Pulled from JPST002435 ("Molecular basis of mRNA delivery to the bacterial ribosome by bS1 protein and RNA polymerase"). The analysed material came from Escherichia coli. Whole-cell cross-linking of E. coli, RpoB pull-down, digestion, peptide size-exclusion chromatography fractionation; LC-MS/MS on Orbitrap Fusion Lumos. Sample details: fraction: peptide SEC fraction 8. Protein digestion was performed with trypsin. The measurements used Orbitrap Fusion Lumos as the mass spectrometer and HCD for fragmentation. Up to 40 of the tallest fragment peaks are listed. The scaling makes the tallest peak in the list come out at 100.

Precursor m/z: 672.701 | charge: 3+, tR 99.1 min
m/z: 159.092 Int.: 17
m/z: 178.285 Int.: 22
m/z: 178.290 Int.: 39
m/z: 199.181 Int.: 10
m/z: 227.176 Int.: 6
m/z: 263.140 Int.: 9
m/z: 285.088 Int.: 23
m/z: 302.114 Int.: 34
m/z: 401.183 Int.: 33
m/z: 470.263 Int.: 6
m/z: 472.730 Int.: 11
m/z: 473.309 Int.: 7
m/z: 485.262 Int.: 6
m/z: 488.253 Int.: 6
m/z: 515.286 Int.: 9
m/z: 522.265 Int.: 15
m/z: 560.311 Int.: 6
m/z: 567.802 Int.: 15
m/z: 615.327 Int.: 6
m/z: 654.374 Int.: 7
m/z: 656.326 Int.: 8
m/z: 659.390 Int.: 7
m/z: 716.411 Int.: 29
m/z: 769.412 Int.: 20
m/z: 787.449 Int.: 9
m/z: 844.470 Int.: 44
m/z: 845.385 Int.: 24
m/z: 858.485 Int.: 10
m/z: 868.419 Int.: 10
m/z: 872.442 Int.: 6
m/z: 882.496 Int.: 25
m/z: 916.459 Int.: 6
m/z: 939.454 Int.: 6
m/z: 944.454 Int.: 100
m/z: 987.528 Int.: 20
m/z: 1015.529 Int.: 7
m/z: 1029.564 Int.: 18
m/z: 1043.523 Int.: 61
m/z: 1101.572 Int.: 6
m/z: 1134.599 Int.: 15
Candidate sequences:
1) IINELEGIFE(me)GAGWNVIK, 90%
Mods: methylation on E10; Intensity explained: 35%; Bonds covered: 10 of 17; Protein's organism: Escherichia coli
Fragment ions: 159.09 -> W immonium, 199.18 -> a2, 227.18 -> b2, 470.26 -> b4, 473.31 -> y4, 485.26 -> y9-H2O++, 567.80 -> y10++, 659.39 -> y5, 716.41 -> y6, 769.41 -> b7, 787.45 -> y7, 844.47 -> y8, 882.50 -> b8, 987.53 -> y9, 1029.56 -> b9, 1134.60 -> y10